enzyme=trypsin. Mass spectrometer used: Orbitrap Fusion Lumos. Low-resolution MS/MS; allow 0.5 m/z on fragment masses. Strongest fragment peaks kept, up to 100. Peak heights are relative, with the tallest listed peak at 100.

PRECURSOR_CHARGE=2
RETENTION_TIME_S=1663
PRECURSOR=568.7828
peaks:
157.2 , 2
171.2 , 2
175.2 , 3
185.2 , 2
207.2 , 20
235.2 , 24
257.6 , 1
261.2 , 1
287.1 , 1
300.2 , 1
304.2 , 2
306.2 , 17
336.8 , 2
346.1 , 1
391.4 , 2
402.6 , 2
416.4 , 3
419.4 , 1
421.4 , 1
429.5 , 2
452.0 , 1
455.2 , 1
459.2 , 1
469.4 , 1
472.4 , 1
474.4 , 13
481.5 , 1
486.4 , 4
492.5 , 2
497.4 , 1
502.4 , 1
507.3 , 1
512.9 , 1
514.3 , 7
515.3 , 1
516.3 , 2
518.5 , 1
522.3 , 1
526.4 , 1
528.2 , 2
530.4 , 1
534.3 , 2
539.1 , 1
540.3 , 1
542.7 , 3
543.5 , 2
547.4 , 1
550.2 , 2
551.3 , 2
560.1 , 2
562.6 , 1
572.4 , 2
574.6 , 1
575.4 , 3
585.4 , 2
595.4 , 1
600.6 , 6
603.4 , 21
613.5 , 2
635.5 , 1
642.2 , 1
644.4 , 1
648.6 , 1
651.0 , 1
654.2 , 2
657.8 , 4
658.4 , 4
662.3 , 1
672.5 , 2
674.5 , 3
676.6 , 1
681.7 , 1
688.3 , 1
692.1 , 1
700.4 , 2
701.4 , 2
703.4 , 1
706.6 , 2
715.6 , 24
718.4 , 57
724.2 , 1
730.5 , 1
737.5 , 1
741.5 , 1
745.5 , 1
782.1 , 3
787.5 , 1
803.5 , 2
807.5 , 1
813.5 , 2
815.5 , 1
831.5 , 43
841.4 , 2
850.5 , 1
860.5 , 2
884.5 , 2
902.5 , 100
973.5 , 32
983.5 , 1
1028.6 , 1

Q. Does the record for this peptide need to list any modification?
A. Nope.

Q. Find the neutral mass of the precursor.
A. That works out to 1135.551 Da: (m/z − 1.00728) × 2.

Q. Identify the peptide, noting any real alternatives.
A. YAALDEGIER [almost certain]

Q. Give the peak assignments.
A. y1 +R (175.2); y4 +GIE (474.4); y5 +E (603.4); y6 +D (718.4); y7 +L (831.5); y7(2+) (416.4); y8 +A (902.5); y9 +A (973.5); b2 +YA (235.2); b3 +A (306.2); y1-H2O (157.2); y6-NH3 (701.4); a2 (207.2)

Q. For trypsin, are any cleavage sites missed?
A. None were missed.

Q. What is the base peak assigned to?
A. At m/z 902.5: y8, corresponding to the last 8 residues (ALDEGIER), charge 1+.